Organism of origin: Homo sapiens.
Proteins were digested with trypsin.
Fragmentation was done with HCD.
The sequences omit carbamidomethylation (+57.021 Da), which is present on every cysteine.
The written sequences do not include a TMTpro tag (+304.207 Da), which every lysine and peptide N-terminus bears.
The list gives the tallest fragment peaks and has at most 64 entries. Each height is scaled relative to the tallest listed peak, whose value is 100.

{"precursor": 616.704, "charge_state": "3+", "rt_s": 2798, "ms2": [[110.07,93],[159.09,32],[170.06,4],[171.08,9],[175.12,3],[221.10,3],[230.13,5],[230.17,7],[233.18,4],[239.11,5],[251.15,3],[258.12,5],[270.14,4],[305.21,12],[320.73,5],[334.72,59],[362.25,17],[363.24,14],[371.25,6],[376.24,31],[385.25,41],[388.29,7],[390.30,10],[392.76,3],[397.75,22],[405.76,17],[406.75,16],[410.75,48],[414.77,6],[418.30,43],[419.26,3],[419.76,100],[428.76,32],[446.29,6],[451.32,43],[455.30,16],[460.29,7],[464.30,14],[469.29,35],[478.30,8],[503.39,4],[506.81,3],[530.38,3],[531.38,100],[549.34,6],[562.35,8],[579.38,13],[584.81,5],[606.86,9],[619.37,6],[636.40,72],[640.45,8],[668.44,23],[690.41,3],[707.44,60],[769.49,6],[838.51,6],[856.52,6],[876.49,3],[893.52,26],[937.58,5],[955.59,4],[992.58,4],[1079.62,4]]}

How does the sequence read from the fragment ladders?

The neutral mass calculated from the precursor m/z 616.704 and charge 3+ is 1847.090 Da.

y series read C-terminus first; origin at water plus a proton (19.018):
y1 451.32: +432.30 = K(+304.21)
y2 579.38: +128.06 = Q
y3 636.40: +57.02 = G
y4 707.44: +71.04 = A
y5 893.52: +186.08 = W
y6 992.58: +99.06 = V
y7 1079.62: +87.04 = S
Mass difference, last y ion to MH+: 768.48 = an open gap

b series, read from the N-terminus, beginning at a proton (1.007):
b1 418.30: +417.29 = L/I with the terminal +304.21
b2 531.38: +113.08 = L/I
b3 668.44: +137.06 = H
b4 769.49: +101.05 = T
b5 856.52: +87.03 = S
b6 955.59: +99.07 = V

The spectrum is assigned to IIHTSVWAGQK, calculated mass 1847.091 Da. The steps do not tell L from I, so the letters chosen there are not shown by the ladders.

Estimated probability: 99%
Fragment annotation: y1 (451.32); y2 (579.38); y3 (636.40); y4 (707.44); y5 (893.52); y6 (992.58); y7 (1079.62); b1 (418.30); b2 (531.38); b3 (668.44); b3(2+) (334.72); b4 (769.49); b4(2+) (385.25); b5 (856.52); b5(2+) (428.76); b6 (955.59); b6(2+) (478.30); b8(2+) (606.86); y2-17 (562.35); y3-17 (619.37); y4-17 (690.41); y5-17 (876.49); b4-18(2+) (376.24); b5-18 (838.51); b5-18(2+) (419.76); b6-18 (937.58); b6-18(2+) (469.29); a1 (390.30); a2 (503.39); a3 (640.45); int. HT-18 (221.10); int. WA-28 (230.13); int. HT (239.11); int. IH (251.15); int. WA (258.12); immonium H (110.07); immonium W (159.09); tag ion (305.21)